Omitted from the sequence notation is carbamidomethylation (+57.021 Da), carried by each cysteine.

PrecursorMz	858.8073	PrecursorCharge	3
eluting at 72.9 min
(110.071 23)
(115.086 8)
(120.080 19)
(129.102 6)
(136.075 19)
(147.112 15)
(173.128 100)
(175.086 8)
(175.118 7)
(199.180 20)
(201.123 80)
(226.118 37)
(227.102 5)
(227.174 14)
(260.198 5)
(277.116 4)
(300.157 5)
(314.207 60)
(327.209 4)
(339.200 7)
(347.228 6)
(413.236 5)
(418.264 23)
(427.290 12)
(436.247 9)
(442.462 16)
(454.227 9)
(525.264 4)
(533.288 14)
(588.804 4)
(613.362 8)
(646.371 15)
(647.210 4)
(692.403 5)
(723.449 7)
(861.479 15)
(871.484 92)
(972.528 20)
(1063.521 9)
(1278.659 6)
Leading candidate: SILILEGIHGLNDNLTPQIDASLK
Reliability: good, 90%
Other contenders: none close
Share of listed intensity explained: 80%
Protein: AAA+ ATPase domain-containing protein (HMPREF9195_02261, A0AA87NSS3)
Residues whose order the peaks leave open: S1-I2, L5-L15, P17-Q18
Peak annotations:
(110.071 23) "imm H"
(115.086 8) "unknown"
(120.080 19) "unknown"
(129.102 6) "y1-H2O"
(136.075 19) "unknown"
(147.112 15) "y1"
(173.128 100) "a2"
(175.086 8) "unknown"
(175.118 7) "unknown"
(199.180 20) "internal-IL-CO"
(201.123 80) "b2"
(226.118 37) "internal-PQ"
(227.102 5) "unknown"
(227.174 14) "internal-IL"
(260.198 5) "y2"
(277.116 4) "unknown"
(300.157 5) "internal-LEG"
(314.207 60) "b3"
(327.209 4) "unknown"
(339.200 7) "internal-PQI"
(347.228 6) "y3"
(413.236 5) "internal-ILEG"
(418.264 23) "y4"
(427.290 12) "b4"
(436.247 9) "y8++"
(442.462 16) "unknown"
(454.227 9) "internal-PQID"
(525.264 4) "internal-PQIDA"
(533.288 14) "y5"
(588.804 4) "unknown"
(613.362 8) "unknown"
(646.371 15) "y6"
(647.210 4) "unknown"
(692.403 5) "unknown"
(723.449 7) "unknown"
(861.479 15) "unknown"
(871.484 92) "y8"
(972.528 20) "y9"
(1063.521 9) "unknown"
(1278.659 6) "unknown"

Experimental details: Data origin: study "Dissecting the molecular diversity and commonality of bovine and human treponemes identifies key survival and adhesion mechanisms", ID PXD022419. The sample: material: cell pellet. Enzymatic digestion was performed using trypsin. Instrument of acquisition: Q Exactive.